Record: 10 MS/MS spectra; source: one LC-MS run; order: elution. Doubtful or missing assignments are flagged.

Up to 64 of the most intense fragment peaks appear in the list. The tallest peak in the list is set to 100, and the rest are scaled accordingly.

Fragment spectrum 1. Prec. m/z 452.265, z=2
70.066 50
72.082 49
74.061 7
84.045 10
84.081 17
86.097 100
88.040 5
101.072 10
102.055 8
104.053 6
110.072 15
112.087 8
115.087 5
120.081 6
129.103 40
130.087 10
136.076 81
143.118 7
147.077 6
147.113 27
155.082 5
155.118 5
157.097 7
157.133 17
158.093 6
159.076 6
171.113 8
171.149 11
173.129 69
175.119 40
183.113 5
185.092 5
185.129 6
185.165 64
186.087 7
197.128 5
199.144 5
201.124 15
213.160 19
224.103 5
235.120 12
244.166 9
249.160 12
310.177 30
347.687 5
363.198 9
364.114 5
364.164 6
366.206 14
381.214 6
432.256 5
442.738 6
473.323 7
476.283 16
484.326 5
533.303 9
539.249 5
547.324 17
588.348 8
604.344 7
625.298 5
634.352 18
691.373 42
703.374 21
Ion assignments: 175.119 [y1], 432.256 [y4], 533.303 [y5], 604.344 [y6], 691.373 [y7], 213.160 [b2], 158.093 [y1-NH3], 185.165 [a2], 72.082 [Imm-V], 74.061 [Imm-T], 86.097 [Imm-L/I], 112.087 [Imm-R-NH3]
First choice: LVSATSAVR
Confidence: high, 99%

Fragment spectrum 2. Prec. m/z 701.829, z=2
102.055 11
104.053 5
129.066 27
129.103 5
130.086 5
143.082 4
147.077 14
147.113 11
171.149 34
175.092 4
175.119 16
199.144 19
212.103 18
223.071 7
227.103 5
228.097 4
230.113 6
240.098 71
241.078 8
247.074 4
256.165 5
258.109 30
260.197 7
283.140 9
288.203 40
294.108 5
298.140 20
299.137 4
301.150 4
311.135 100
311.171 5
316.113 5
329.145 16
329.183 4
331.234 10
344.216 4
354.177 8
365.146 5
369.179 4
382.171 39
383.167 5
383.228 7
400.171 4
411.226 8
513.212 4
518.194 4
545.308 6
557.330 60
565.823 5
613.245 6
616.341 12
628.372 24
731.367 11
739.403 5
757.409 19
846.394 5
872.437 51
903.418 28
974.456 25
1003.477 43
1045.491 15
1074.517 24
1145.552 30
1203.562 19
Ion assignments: 147.113 [y1], 260.197 [y2], 331.234 [y3], 557.330 [y5], 628.372 [y6], 757.409 [y7], 872.437 [y8], 1003.477 [y9], 1074.517 [y10], 1145.552 [y11], 258.109 [b2], 329.145 [b3], 129.103 [y1-H2O], 130.086 [y1-NH3], 739.403 [y7-H2O], 240.098 [b2-H2O], 311.135 [b3-H2O], 382.171 [b4-H2O], 513.212 [b5-H2O], 102.055 [a1], 230.113 [a2], 301.150 [a3], 143.082 [int AA], 227.103 [int PE], 247.074 [int MD], 298.140 [int EAP], 316.113 [int DEA], 369.179 [int APEA], 411.226 [int PEAI], 104.053 [Imm-M]
First choice: EQAAMDEAPEAIK
Confidence: high, 99%
Likely interfering peptide: VVGTAAGDDAAADLR [z=2] - 175.119 [y1], 199.144 [b2], 256.165 [b3], 288.203 [y2], 545.308 [y5], 616.341 [y6], 731.367 [y7], 846.394 [y8], 903.418 [y9], 974.456 [y10], 1045.491 [y11], 1203.562 [y13]

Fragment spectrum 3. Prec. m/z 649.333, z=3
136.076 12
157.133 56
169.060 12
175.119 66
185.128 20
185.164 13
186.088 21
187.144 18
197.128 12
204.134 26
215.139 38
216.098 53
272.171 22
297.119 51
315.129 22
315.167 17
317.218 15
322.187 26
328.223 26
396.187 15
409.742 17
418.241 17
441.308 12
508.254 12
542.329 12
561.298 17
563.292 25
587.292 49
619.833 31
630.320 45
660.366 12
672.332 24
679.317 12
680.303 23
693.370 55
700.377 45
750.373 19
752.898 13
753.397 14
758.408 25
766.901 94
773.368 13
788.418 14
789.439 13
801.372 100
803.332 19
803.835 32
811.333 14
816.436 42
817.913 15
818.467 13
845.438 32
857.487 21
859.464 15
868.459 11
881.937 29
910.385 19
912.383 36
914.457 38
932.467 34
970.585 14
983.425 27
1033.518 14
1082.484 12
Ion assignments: 175.119 [y1], 563.292 [y9^2+], 619.833 [y10^2+], 693.370 [y11^2+], 766.901 [y12^2+], 816.436 [y13^2+], 315.129 [b3], 169.060 [b2-H2O], 297.119 [b3-H2O], 396.187 [b4-H2O]
First choice: EGQVFFIHNRVESIDR
Confidence: fairly high, 90%
Likely interfering peptide: ERIDSAELTSGDEVQIGK [z=3] - 204.134 [y2], 317.218 [y3], 672.332 [b6], 788.418 [y7], 801.372 [b7], 845.438 [y8], 914.457 [b8], 932.467 [y9], 1033.518 [y10]

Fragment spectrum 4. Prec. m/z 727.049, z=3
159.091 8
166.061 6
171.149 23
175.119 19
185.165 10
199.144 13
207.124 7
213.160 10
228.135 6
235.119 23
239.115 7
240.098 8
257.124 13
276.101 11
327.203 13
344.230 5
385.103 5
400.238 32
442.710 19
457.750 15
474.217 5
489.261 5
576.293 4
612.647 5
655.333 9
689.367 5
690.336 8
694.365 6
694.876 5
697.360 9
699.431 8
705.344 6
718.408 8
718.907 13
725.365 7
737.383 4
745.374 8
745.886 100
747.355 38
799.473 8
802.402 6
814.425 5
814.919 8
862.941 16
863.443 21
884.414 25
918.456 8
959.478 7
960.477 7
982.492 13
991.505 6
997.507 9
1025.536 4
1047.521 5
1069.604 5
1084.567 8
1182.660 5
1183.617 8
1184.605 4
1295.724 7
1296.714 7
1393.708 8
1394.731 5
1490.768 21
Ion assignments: 175.119 [y1], 489.261 [y4], 576.293 [y5], 690.336 [y6], 747.355 [y7], 884.414 [y8], 442.710 [y8^2+], 997.507 [y9], 1393.708 [y12], 697.360 [y12^2+], 1490.768 [y13], 745.886 [y13^2+], 814.425 [y14^2+], 862.941 [y15^2+], 199.144 [b2], 327.203 [b3], 689.367 [b6], 1182.660 [b10], 1295.724 [b11], 737.383 [y13-NH3^2+], 918.456 [y16-NH3^2+], 982.492 [y17-NH3^2+], 171.149 [a2], 207.124 [int PH-CO], 228.135 [int VQ], 235.119 [int PH], 257.124 [int QQ], 159.091 [Imm-W], 814.919 [y14^2+ M+1], 863.443 [y15^2+ M+1]
First choice: VVQQPHPPLWLHGNSAWGR
Confidence: high, 99%

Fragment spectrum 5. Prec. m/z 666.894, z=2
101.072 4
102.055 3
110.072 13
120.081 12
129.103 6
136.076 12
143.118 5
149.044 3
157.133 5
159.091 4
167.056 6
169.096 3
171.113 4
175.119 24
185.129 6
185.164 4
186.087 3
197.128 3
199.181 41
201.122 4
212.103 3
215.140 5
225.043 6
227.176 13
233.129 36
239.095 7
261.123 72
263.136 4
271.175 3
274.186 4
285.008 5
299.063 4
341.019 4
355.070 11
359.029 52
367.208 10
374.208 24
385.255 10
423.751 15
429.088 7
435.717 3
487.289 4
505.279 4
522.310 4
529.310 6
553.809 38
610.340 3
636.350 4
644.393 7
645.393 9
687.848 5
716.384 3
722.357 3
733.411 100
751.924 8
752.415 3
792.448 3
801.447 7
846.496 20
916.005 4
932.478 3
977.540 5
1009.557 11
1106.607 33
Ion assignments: 175.119 [y1], 385.255 [y3], 522.310 [y4], 636.350 [y5], 733.411 [y6], 367.208 [y6^2+], 846.496 [y7], 423.751 [y7^2+], 1009.557 [y8], 505.279 [y8^2+], 1106.607 [y9], 553.809 [y9^2+], 227.176 [b2], 487.289 [b4], 271.175 [y2-NH3], 716.384 [y6-NH3], 199.181 [a2], 212.103 [int PN], 233.129 [int PY-CO], 261.123 [int PY], 374.208 [int LPY], 722.357 [int PYLPNH], 110.072 [Imm-H], 136.076 [Imm-Y]
First choice: LLPYLPNHPLR
Confidence: high, 99%

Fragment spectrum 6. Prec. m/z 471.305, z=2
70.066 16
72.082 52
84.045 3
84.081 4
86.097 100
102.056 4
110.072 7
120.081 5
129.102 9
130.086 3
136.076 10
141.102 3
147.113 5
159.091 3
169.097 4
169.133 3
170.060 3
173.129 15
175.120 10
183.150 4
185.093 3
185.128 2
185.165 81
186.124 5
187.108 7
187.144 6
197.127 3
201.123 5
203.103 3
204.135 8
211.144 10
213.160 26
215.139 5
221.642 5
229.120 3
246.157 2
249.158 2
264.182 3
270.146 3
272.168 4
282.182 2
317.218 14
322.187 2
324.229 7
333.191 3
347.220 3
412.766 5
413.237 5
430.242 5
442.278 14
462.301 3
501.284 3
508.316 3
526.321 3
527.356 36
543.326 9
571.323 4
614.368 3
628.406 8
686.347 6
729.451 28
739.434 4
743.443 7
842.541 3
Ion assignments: 147.113 [y1], 204.135 [y2], 317.218 [y3], 527.356 [y5], 264.182 [y5^2+], 628.406 [y6], 729.451 [y7], 842.541 [y8], 213.160 [b2], 129.102 [y1-H2O], 130.086 [y1-NH3], 186.124 [y2-H2O], 187.108 [y2-NH3], 412.766 [y8-H2O^2+], 185.165 [a2], 462.301 [p-H2O^2+], 183.150 [int PL-CO], 185.093 [int TT-H2O], 187.144 [int LT-CO], 197.127 [int LT-H2O], 203.103 [int TT], 211.144 [int PL], 215.139 [int LT], 324.229 [int PLL], 413.237 [int LTTP], 70.066 [Imm-P], 72.082 [Imm-V], 84.081 [Imm-K-NH3], 86.097 [Imm-L/I]
First choice: VLTTPLLGK
Confidence: high, 99%

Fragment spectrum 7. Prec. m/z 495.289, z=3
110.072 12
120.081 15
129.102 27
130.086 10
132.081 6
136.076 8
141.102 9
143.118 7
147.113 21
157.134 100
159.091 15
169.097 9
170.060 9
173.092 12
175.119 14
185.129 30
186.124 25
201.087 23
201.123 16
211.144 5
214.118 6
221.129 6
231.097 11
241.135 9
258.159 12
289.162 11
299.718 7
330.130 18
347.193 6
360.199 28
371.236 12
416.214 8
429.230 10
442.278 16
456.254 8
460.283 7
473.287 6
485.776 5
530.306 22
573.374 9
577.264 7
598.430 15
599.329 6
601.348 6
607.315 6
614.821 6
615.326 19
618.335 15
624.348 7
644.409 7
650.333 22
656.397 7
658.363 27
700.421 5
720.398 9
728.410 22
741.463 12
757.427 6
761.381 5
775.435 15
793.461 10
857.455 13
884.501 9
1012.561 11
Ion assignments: 147.113 [y1], 598.430 [y5], 299.718 [y5^2+], 129.102 [y1-H2O], 130.086 [y1-NH3], 258.159 [a2], 159.091 [Imm-W]
First choice: WVTELQEPILKK
Confidence: low, 60%
Likely interfering peptide: ALAEEIHLM(+15.99)LAEK [z=3] - 185.129 [b2], 347.193 [y3], 607.315 [y5], 720.398 [y6], 857.455 [y7]

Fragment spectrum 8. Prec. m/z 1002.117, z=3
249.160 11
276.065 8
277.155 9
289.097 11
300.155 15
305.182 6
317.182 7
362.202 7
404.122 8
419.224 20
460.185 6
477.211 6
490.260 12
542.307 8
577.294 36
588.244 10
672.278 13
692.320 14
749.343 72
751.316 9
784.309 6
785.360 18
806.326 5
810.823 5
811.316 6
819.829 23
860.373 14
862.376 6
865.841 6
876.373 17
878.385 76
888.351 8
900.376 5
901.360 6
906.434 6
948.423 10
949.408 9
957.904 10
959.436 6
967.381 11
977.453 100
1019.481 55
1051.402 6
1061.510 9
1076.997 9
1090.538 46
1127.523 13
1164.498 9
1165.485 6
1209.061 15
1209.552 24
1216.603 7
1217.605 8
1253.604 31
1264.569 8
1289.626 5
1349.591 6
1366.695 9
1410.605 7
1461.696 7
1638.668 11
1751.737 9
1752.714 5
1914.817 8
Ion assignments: 305.182 [y3], 362.202 [y4], 419.224 [y5], 490.260 [y6], 577.294 [y7], 692.320 [y8], 749.343 [y9], 878.385 [y10], 977.453 [y11], 1090.538 [y12], 1253.604 [y13], 1366.695 [y14], 906.434 [y17^2+], 1019.481 [y19^2+], 1076.997 [y20^2+], 1127.523 [y21^2+], 1209.061 [y22^2+], 1410.605 [y25^2+], 300.155 [b3], 460.185 [b4], 588.244 [b5], 751.316 [b6], 967.381 [b8], 1349.591 [b11], 1638.668 [b13], 819.829 [b13^2+], 1751.737 [b14], 876.373 [b14^2+], 1914.817 [b15], 957.904 [b15^2+], 860.373 [y10-H2O], 959.436 [y11-H2O], 1264.569 [y23-NH3^2+], 810.823 [b13-H2O^2+], 811.316 [b13-NH3^2+], 249.160 [int LY-CO], 276.065 [int DC(+57.02)], 277.155 [int LY], 289.097 [int C(+57.02)Q], 404.122 [int DC(+57.02)Q], 672.278 [int PERC(+57.02)E], 785.360 [int PERC(+57.02)EL]
First choice: LADC(+57.02)QYTDPERC(+57.02)ELYIVEGDSAGGSAK
Confidence: high, 99%

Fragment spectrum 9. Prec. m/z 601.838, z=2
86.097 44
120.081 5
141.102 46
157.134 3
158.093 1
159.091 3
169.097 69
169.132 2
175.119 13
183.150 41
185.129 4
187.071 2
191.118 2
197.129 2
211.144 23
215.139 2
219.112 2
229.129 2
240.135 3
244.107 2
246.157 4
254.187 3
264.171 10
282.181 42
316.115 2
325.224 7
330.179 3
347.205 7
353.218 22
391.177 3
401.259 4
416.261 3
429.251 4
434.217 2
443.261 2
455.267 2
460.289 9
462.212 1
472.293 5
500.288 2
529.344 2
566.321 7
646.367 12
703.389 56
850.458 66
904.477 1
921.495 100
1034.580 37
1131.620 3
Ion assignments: 175.119 [y1], 246.157 [y2], 347.205 [y3], 460.289 [y4], 646.367 [y5], 703.389 [y6], 850.458 [y7], 921.495 [y8], 1034.580 [y9], 566.321 [y10^2+], 169.097 [b2], 282.181 [b3], 353.218 [b4], 500.288 [b5], 158.093 [y1-NH3], 229.129 [y2-NH3], 330.179 [y3-NH3], 443.261 [y4-NH3], 904.477 [y8-NH3], 264.171 [b3-H2O], 141.102 [a2], 254.187 [a3], 325.224 [a4], 472.293 [a5], 157.134 [int IA-CO], 183.150 [int PI-CO], 185.129 [int IA], 191.118 [int AF-CO], 197.129 [int LT-H2O], 211.144 [int PI], 215.139 [int LT], 219.112 [int AF], 244.107 [int GW], 391.177 [int FGW], 429.251 [int PIAF], 462.212 [int AFGW], 86.097 [Imm-L/I], 120.081 [Imm-F], 159.091 [Imm-W]
First choice: APIAFGWLTAR
Confidence: high, 99%

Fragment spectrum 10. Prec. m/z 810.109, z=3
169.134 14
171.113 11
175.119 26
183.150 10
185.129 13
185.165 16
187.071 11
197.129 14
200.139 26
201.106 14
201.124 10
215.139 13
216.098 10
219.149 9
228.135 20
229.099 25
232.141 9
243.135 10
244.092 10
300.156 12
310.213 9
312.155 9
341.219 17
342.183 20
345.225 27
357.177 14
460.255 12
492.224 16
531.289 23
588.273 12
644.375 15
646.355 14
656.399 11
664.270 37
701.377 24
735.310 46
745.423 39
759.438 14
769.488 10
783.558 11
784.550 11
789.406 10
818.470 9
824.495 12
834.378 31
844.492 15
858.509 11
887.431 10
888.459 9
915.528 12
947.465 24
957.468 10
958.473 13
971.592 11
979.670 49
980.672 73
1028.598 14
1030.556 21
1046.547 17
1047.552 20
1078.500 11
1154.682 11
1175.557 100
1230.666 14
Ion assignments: 175.119 [y1], 232.141 [y2], 492.224 [y4], 664.270 [y6], 735.310 [y7], 834.378 [y8], 947.465 [y9], 1078.500 [y10], 1175.557 [y11], 228.135 [b2], 341.219 [b3], 656.399 [b6], 769.488 [b7], 1154.682 [b11], 200.139 [a2], 244.092 [int AGD], 342.183 [int PML]
First choice: NLLTTLLLSQGVPMLVAGDEMGR
Confidence: fairly high, 90%

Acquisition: This sample is of Frankia alni ACN14a origin. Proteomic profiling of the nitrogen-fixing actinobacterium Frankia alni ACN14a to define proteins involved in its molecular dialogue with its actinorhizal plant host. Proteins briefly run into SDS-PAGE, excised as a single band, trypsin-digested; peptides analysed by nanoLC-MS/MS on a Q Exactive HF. The proteins were cleaved with trypsin.